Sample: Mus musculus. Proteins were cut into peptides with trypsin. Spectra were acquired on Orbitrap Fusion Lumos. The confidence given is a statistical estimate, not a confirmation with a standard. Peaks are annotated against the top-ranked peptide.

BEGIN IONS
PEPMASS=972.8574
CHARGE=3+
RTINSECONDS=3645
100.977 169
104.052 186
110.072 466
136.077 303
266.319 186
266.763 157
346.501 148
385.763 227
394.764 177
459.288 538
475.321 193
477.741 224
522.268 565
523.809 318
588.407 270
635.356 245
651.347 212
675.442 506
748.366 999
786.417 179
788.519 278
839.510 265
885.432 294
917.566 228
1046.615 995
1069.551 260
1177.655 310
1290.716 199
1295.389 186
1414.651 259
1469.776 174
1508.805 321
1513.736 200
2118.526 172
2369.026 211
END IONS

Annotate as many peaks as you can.
y4 = 522.268 | y6 +PE = 748.366 | y7 +H = 885.432 | y9 +AL = 1069.551 | y12 +TED = 1414.651 | y13 +V = 1513.736 | b2 +(+304.21)-LG = 475.321 | b3 +I = 588.407 | b4 +S = 675.442 | b5 +L = 788.519 | b6 +E = 917.566 | b7 +E = 1046.615 | b8 +M = 1177.655 | b9 +L = 1290.716 | imm M = 104.052 | imm H = 110.072 | imm Y = 136.077

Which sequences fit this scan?
(+304.21)-LGISLEEMLLVTEDALHPEPYSR (0.99)

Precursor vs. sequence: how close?
The expected m/z is 972.8498, making the error +7.8 ppm.

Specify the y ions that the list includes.
y4, y6, y7, y9, y12 and y13.

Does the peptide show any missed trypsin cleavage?
No, none.